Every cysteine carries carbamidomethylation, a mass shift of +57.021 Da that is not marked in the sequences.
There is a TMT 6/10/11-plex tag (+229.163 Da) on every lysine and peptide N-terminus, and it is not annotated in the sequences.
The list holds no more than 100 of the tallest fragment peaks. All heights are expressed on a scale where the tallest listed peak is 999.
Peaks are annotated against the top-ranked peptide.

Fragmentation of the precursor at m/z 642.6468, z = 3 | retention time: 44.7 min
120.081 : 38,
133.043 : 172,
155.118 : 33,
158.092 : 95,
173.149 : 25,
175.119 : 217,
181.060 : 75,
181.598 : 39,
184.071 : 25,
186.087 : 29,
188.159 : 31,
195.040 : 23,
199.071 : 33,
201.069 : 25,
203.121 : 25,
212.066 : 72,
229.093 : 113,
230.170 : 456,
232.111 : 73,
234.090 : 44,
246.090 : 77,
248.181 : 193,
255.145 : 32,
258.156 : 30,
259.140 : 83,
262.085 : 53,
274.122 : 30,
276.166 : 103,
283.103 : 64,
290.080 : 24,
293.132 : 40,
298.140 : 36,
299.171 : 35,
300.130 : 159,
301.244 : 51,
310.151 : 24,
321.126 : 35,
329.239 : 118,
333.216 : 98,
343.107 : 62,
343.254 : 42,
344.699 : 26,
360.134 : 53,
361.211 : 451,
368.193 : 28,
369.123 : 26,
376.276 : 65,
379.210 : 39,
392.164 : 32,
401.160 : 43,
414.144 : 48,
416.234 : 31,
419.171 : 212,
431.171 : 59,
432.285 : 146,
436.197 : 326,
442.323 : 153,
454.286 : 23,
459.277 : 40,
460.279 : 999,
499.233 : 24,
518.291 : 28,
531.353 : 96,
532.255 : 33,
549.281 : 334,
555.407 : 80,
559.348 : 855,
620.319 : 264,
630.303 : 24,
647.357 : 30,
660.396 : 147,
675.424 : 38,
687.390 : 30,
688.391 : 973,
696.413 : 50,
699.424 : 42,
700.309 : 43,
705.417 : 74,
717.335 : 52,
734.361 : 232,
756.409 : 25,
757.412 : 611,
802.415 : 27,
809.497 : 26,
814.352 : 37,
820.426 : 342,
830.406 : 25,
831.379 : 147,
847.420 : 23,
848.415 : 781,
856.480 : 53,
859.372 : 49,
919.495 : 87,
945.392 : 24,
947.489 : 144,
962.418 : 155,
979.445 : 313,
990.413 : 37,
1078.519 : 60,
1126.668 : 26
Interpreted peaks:
- 460.279: b2
- 688.391: b4
- 559.348: b3
- 848.415: b5
- 230.170: tag ion
- 361.211: b1
- 820.426: a5
- 549.281: y4
- 436.197: y3
- 979.445: y8
- 620.319: y5
- 734.361: y6
- 175.119: y1
- 419.171: y3-NH3
- 133.043: immonium C(cam)
- 300.130: int(NNA)
- 962.418: y8-NH3
- 660.396: a4
- 831.379: y7-NH3
- 432.285: a2
- 947.489: b6
- 229.093: int(NN)
- 276.166: y2
- 333.216: a1
- 531.353: a3
- 158.092: y1-NH3
- 919.495: a6
- 259.140: y2-NH3
- 246.090: int(MN)
- 431.171: int(MNNA)
- 262.085: int(CT)
- 360.134: int(MNN)
- 717.335: y6-NH3
- 234.090: int(CT-CO)
- 299.171: int(NAI)
- 532.255: y4-NH3
- 274.122: int(IC)
- 258.156: y2-H2O
- 186.087: int(NA)
- 830.406: b5-H2O
- 290.080: int(EC)
What it could be:
1. MVVECVMNNAICTR [99%]
Mods: only the fixed ones | Elemental formula: C75[13C]4H137N22[15N]O24S4 | Theoretical neutral mass: 1924.9194 Da | Precursor mass error: -0.4 ppm | Share of listed intensity explained: 74% | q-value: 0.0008 | Taxon: Rattus norvegicus

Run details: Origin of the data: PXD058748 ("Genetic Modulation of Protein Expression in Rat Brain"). Taxonomy: Rattus norvegicus. Recorded for this sample: material: whole brain. For digestion, trypsin was used. MS2 spectra: HCD, acquired on Orbitrap Fusion.